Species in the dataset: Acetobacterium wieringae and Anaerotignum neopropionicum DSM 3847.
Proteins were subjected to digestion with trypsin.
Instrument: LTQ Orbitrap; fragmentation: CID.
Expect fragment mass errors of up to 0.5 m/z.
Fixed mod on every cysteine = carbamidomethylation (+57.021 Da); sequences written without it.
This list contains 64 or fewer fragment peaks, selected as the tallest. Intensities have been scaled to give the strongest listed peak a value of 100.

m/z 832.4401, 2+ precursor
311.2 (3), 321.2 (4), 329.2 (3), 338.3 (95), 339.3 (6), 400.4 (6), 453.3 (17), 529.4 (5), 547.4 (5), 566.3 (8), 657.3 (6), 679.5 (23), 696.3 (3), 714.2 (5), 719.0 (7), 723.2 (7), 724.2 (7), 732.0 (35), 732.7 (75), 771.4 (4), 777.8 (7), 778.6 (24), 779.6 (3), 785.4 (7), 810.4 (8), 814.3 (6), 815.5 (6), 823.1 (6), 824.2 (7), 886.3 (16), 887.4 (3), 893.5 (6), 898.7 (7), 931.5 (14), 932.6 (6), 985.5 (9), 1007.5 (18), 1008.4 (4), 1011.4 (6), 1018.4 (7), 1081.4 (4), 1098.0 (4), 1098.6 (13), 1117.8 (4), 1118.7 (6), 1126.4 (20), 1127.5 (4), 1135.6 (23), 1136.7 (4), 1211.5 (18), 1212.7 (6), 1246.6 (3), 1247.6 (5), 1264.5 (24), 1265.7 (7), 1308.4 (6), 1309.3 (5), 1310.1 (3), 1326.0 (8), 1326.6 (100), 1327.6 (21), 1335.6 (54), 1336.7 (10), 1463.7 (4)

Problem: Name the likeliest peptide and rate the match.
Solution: TVKAEQNDVIIDYR
Conf.: 99%
Not ruled out: nothing close

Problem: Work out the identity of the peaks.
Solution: b3-18 (311.2) | y2-17 (321.2) | b3 (329.2) | y2 (338.3) | b4 (400.4) | y3 (453.3) | b5 (529.4) | y4 (566.3) | b6 (657.3) | y5 (679.5) | y12^2 (732.7) | b7 (771.4) | y6 (778.6) | y6 isotope (779.6) | b8 (886.3) | b8 isotope (887.4) | y7 (893.5) | b9 (985.5) | y8 (1007.5) | y8 isotope (1008.4) | b10-17 (1081.4) | b10 (1098.6) | y9-17 (1118.7) | y9 (1135.6) | y9 isotope (1136.7) | b11 (1211.5) | y10-18 (1246.6) | y10-17 (1247.6) | y10 (1264.5) | b12 (1326.6) | b12 isotope (1327.6) | y11 (1335.6) | y11 isotope (1336.7) | y12 (1463.7)

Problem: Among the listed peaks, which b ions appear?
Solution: b3, b4, b5, b6, b7, b8, b9, b10, b11 and b12.

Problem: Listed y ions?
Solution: y2, y3, y4, y5, y6, y7, y8, y9, y10, y11 and y12.

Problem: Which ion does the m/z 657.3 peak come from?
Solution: The peak at m/z 657.3 is b6: the first 6 residues (TVKAEQ), charge 1+.